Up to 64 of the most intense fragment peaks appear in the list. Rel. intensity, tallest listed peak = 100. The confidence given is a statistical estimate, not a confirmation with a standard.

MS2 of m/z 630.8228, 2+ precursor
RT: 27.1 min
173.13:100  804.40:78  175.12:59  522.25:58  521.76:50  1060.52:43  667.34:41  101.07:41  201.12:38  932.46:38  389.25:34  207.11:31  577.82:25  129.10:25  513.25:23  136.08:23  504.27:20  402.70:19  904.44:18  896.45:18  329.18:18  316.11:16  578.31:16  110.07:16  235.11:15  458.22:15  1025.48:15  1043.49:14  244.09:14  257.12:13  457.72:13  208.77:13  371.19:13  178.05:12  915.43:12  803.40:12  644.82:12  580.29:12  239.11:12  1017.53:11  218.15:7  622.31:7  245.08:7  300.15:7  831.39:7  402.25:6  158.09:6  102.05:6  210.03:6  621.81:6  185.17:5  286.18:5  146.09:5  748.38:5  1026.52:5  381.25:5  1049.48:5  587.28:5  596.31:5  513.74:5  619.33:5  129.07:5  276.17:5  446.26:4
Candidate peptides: {"TVQQHYDLTR": "firm"}
Modifications: none
Molecular formula: C54H85N17O18
Theoretical neutral mass: 1259.6258 Da
Error: +4.1 ppm
Explained intensity: 64%
Protein: Glutamate synthase (NADPH/NADH) large chain (RAM_11740, A0A9R0NUF9)
Protein positions: 1455-1464
Taxon: Amycolatopsis mediterranei
Precursor neutral mass: 1259.631 Da
Stretches of unproven order: Y6-D7
Ions assigned:
173.13	a2
804.40	y6
175.12	y1
522.25	y8-NH3++
521.76	y8-H2O++
1060.52	y8
667.34	y5
101.07	imm Q
201.12	b2
932.46	y7
389.25	y3
136.08	imm Y
402.70	y6++
329.18	b3
110.07	imm H
458.22	y7-NH3++
1043.49	y8-NH3
257.12	int(QQ)
457.72	y7-H2O++
915.43	y7-NH3
580.29	y9++
622.31	prec-NH3++
158.09	y1-NH3
621.81	prec-H2O++
276.17	y2

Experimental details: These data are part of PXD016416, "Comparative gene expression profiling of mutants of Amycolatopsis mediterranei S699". Biological source: Amycolatopsis mediterranei S699. Conditions of this sample: material: cells. The digestion used trypsin. The instrument used was Q Exactive.